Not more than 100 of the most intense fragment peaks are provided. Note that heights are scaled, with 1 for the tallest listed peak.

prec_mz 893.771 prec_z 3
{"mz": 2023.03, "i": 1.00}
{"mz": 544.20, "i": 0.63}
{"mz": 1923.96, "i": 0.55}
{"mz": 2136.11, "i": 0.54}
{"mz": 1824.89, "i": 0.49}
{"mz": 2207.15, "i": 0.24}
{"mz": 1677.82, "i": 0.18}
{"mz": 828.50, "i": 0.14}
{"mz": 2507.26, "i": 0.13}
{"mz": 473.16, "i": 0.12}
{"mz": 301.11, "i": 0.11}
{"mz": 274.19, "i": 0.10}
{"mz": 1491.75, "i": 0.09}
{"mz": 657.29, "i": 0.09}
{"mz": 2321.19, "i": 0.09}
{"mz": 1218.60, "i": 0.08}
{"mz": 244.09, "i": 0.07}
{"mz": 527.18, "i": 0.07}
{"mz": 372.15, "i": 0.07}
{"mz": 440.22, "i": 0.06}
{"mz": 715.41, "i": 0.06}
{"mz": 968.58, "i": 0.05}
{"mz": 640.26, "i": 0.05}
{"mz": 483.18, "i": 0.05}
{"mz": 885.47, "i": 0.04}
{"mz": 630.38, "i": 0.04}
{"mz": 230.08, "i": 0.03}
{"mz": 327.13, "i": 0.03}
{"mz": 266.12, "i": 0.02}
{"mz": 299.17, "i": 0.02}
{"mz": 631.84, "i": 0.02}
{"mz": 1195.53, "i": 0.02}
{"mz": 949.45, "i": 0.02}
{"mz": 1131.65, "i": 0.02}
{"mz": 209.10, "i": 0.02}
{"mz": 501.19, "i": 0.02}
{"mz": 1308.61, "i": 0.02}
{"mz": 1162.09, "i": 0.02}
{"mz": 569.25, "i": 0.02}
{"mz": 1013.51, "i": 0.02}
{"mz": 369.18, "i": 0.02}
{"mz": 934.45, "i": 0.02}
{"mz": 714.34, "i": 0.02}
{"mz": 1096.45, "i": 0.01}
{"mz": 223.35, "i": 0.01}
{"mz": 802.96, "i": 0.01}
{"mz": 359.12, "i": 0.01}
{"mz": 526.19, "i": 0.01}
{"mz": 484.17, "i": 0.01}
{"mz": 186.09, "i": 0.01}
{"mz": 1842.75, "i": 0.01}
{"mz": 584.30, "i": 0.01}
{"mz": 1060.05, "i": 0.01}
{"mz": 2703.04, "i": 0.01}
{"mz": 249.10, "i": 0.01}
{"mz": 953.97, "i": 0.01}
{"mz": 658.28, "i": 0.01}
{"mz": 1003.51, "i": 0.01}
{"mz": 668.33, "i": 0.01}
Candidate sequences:
1) (+43.01)-EADNAIVVFGEGGDRYDIPKSEVR (prob. 0.85)
2) another sequence or form (prob. 0.15)
Calculated mass: 2678.2936 Da
Share of listed intensity explained: 89%
Cleavages seen: 14 of 23
Source protein: Uncharacterized protein (NVIE_010650, A0A060HNZ6)
Residues: 25-48
Observed mass: 2678.291 Da
Residues the ladder does not order: G10-E11, G12-D14, R15-D17, P19-E22, V23-R24
Interpreted peaks: {"int(NA)": 186.09, "int(DN)": 230.08, "b2": 244.09, "y2": 274.19, "int(NAI)": 299.17, "int(ADN)": 301.11, "b3": 359.12, "int(ADNA)": 372.15, "b4": 473.16, "b5-H2O": 526.19, "b5-NH3": 527.18, "b5": 544.20, "y10^2": 631.84, "b6-NH3": 640.26, "b6": 657.29, "y6": 715.41, "y7": 828.50, "y17-NH3^2": 953.97, "y18-NH3^2": 1003.51, "y19-NH3^2": 1060.05, "y22^2": 1218.60, "y13": 1491.75, "y15": 1677.82, "y16": 1824.89, "y17": 1923.96, "y18": 2023.03, "y19": 2136.11, "y20": 2207.15, "y21": 2321.19, "y23": 2507.26}

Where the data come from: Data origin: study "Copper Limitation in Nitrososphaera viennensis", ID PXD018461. Sampled organism(s): Nitrososphaera viennensis EN76. The sample: strain: EN76; material: cells; treatment: copper limitation (TETA chelator); time: 13 days; extract: TRIzol protein extract. enzyme=trypsin. Spectra were acquired on Q Exactive Plus. Fragment m/z values are singly charged equivalents where a charge could be assigned, and as recorded otherwise.